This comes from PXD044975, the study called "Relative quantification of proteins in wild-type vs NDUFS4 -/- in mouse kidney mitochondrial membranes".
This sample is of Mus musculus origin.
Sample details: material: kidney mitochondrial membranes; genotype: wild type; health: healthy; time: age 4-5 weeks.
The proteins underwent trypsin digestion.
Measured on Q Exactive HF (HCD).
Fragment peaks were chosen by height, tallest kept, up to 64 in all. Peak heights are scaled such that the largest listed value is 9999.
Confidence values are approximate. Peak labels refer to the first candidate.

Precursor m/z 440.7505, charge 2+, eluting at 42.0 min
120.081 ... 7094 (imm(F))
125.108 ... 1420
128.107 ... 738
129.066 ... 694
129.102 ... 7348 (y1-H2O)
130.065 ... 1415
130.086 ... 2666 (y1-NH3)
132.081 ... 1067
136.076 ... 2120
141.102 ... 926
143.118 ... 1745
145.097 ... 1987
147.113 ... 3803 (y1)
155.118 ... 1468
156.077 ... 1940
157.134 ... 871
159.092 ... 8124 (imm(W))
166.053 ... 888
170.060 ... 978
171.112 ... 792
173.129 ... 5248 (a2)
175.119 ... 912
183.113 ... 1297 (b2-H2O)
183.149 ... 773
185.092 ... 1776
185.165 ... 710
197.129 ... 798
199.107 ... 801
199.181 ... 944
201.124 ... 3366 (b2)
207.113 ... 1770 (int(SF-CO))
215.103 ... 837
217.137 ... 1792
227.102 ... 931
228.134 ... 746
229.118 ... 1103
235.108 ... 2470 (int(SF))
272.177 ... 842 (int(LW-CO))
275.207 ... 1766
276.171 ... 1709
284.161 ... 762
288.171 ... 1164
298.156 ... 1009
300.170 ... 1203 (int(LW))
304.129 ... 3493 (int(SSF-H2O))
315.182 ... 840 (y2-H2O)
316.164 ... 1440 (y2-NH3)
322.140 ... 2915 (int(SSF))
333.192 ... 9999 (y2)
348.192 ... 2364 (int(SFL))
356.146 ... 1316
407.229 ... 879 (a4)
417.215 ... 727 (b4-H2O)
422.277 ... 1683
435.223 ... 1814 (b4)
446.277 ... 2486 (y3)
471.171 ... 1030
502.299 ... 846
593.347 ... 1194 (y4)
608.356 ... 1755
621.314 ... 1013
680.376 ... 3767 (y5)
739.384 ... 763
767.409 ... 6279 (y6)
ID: LSSFLWK
Certainty: 99%
Modified residues: none
Molecular formula: C44H65N9O10
Calculated mass: 879.4854 Da
Precursor mass error: +1.1 ppm
Matched intensity: 64%
Bond coverage: 6 of 6
Protein: Alpha-methylacyl-CoA racemase (Amacr, O09174)
Location: 190-196
Organism: Mus musculus